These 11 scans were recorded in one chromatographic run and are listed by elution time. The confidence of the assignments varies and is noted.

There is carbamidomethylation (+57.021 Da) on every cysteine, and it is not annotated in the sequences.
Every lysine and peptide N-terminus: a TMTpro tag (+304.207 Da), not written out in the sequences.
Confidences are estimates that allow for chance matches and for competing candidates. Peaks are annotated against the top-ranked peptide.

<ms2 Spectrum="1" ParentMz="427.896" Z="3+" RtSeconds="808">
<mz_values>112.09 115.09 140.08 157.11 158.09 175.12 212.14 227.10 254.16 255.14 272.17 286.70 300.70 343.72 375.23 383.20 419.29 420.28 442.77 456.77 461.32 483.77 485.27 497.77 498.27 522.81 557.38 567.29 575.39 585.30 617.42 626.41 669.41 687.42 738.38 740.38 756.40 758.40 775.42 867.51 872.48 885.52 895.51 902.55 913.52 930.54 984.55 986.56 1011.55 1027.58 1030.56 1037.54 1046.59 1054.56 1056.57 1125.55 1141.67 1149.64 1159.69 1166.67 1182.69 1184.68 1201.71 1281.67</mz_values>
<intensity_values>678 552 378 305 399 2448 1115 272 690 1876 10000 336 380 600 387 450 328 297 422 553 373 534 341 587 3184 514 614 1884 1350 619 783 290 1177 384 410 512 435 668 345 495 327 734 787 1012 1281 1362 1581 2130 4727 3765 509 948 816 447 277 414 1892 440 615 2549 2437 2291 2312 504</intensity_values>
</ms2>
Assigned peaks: 112.09: Imm-R-NH3, 157.11: y1-H2O, 158.09: y1-NH3, 175.12: y1, 254.16: y2-H2O, 255.14: y2-NH3, 272.17: y2, 383.20: internal EPR, 456.77: b5-H3PO4++, 461.32: b1, 669.41: b3-H2O, 687.42: b3, 1281.67: parent
Putative peptide: REPRS(ph)PR (55%)

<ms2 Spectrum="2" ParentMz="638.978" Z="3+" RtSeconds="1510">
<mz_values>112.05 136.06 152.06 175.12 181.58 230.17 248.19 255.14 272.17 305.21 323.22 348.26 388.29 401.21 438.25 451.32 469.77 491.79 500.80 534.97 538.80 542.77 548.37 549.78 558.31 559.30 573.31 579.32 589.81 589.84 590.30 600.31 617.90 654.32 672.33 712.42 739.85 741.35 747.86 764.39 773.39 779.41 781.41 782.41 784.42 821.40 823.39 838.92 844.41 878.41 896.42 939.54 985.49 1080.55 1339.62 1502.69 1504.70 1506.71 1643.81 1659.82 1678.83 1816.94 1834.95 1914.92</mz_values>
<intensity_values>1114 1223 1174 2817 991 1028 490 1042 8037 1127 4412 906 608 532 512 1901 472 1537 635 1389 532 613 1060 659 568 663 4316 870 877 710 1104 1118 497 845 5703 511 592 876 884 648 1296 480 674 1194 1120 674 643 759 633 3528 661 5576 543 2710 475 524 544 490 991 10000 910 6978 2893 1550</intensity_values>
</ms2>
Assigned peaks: none made
Putative peptide: not identified

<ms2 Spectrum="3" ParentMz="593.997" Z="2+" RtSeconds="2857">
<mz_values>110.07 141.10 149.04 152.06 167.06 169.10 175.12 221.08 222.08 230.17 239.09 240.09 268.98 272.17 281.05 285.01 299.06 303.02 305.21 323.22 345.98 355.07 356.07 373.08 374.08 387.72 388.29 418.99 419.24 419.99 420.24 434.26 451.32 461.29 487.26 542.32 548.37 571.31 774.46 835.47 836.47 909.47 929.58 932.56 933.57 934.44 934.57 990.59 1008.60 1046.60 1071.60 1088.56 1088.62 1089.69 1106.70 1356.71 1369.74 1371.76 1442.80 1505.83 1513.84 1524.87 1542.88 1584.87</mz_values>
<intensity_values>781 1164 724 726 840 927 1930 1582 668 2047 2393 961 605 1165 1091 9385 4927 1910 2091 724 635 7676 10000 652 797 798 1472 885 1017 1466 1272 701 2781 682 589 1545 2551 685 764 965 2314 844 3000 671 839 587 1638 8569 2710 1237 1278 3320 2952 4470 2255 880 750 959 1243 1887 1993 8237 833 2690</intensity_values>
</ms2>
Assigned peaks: none made
Putative peptide: unidentified

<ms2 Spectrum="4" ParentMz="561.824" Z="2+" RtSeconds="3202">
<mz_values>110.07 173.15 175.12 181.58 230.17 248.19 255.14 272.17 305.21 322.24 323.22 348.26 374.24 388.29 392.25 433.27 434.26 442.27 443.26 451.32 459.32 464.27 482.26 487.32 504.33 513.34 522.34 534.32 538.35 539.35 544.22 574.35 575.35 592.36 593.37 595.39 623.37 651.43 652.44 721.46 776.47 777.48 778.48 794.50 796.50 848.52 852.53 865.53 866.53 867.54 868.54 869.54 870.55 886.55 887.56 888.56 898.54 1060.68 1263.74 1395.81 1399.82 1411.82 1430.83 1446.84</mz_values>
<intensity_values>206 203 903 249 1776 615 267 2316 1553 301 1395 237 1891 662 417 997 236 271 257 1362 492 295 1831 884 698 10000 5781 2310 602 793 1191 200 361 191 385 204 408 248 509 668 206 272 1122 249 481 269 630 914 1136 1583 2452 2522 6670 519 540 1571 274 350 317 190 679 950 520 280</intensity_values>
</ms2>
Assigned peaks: none made
Putative peptide: none found

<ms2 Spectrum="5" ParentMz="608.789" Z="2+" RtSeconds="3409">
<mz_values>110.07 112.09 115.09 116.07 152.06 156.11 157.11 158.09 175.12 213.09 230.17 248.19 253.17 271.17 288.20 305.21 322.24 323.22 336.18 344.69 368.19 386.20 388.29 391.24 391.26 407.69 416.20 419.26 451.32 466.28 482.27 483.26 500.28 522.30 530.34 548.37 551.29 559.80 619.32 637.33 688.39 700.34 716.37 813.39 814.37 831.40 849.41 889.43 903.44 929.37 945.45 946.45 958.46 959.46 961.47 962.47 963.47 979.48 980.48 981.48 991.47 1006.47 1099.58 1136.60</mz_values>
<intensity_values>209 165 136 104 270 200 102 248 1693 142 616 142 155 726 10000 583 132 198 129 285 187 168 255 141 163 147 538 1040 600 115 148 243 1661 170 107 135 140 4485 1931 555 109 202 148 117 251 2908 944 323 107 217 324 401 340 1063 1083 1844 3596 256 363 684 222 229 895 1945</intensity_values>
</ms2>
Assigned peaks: 112.09: Imm-R-NH3, 157.11: y1-H2O, 158.09: y1-NH3, 175.12: y1, 213.09: internal PD, 271.17: y2-NH3, 288.20: y2, 305.21: tag ion, 386.20: y3-NH3, 391.26: a1, 419.26: b1, 482.27: y4-H2O, 483.26: y4-NH3, 500.28: y4, 522.30: a2, 559.80: parent-H3PO4++, 619.32: b3-H3PO4, 700.34: y6-H3PO4, 716.37: b4-H3PO4, 831.40: b5-H3PO4, 929.37: b5
Putative peptide: NMS(ph)PDLR (90%)
Chemical formula: C41[13C]7H83N12[15N]2O18PS
Monoisotopic mass: 1215.5644 Da
Protein: Gamma-adducin (Add3, Q9QYB5)
Protein positions: 40-46

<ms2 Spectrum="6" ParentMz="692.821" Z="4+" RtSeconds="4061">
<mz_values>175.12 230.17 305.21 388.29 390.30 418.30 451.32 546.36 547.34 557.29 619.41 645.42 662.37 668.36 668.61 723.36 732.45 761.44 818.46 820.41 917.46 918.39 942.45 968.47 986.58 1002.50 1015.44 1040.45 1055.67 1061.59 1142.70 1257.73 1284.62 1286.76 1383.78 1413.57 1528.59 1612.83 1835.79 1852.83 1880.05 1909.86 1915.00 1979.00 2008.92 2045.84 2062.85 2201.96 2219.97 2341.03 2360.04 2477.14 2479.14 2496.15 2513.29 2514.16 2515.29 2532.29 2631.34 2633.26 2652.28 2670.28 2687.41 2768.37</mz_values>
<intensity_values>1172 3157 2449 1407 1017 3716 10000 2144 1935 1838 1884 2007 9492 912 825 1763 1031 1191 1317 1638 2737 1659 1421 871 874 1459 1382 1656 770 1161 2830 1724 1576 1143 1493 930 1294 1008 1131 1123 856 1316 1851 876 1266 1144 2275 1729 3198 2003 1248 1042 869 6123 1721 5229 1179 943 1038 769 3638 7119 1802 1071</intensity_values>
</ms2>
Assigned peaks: none made
Putative peptide: no peptide assigned

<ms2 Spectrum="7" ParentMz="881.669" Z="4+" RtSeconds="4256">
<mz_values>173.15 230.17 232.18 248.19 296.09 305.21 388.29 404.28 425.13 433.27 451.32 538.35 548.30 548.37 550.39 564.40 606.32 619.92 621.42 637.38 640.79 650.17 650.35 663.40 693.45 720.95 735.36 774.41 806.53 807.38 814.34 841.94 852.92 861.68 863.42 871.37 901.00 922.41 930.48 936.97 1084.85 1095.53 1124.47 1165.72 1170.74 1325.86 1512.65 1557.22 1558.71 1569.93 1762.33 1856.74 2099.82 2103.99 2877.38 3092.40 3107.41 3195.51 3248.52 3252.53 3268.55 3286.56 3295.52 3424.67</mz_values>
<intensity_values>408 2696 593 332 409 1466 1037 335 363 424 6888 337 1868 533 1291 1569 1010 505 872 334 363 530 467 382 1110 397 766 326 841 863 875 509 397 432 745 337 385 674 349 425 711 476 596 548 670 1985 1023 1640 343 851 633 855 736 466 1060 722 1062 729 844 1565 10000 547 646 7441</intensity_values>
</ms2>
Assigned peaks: none made
Putative peptide: no peptide assigned

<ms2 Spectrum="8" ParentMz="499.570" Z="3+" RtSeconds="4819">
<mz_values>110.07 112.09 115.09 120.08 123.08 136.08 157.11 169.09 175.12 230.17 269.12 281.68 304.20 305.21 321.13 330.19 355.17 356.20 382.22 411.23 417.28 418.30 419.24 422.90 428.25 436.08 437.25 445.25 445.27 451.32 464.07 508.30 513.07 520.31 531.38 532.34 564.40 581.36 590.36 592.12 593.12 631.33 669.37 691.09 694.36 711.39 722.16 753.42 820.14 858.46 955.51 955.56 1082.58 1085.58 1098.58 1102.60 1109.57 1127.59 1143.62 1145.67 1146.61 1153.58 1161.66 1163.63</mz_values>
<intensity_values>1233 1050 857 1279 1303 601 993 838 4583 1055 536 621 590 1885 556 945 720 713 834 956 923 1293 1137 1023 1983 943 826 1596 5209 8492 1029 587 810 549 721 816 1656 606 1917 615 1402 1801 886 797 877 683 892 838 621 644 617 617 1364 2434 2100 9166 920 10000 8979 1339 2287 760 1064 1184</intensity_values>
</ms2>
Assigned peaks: none made
Putative peptide: no peptide assigned

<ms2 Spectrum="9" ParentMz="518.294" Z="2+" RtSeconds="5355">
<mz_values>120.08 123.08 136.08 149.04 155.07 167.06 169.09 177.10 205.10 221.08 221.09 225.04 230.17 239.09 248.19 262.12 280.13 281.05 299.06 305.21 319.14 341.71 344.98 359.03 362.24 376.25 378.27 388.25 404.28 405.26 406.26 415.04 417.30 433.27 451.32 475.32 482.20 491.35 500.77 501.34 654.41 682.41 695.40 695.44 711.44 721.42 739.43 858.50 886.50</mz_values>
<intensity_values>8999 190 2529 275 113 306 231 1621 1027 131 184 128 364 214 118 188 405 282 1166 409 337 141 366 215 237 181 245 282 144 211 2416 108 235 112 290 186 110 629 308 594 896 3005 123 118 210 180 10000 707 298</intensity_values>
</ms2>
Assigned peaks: none made
Putative peptide: unassigned

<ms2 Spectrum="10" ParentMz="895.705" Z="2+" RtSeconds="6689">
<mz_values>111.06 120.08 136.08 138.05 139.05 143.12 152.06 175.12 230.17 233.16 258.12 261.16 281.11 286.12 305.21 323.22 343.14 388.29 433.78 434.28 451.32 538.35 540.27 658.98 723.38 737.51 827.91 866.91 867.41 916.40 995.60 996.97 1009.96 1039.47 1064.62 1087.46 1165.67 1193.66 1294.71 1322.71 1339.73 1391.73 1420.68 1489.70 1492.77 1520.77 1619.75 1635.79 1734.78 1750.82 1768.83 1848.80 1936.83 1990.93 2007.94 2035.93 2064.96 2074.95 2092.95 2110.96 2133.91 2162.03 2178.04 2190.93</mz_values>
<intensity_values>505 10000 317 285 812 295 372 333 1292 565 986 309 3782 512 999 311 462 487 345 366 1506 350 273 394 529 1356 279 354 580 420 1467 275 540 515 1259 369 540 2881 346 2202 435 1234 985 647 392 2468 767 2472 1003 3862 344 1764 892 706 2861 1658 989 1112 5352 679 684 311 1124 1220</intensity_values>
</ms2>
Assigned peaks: none made
Putative peptide: no confident match

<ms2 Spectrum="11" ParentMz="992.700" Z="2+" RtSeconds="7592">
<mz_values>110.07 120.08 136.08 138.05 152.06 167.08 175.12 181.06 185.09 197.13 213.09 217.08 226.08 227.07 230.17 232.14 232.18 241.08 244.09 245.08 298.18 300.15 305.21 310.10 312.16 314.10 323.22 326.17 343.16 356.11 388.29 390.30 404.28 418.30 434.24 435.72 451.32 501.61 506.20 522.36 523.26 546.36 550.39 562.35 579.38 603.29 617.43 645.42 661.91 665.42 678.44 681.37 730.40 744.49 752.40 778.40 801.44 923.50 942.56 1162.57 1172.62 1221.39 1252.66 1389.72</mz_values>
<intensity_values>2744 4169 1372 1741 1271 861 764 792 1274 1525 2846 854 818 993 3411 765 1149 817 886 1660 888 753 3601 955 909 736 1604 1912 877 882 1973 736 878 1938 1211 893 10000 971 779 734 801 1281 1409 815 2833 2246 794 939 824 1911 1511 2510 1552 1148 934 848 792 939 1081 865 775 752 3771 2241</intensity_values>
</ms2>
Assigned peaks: none made
Putative peptide: no reliable match

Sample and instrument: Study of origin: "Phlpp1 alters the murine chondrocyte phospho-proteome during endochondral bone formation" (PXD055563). The sample material stems from Mus musculus. Conditions of this sample: material: chondrocytes; extract: phosphopeptide enriched (Fe-NTA); fraction: 11. Digested with trypsin. MS/MS acquired on Orbitrap Fusion Lumos.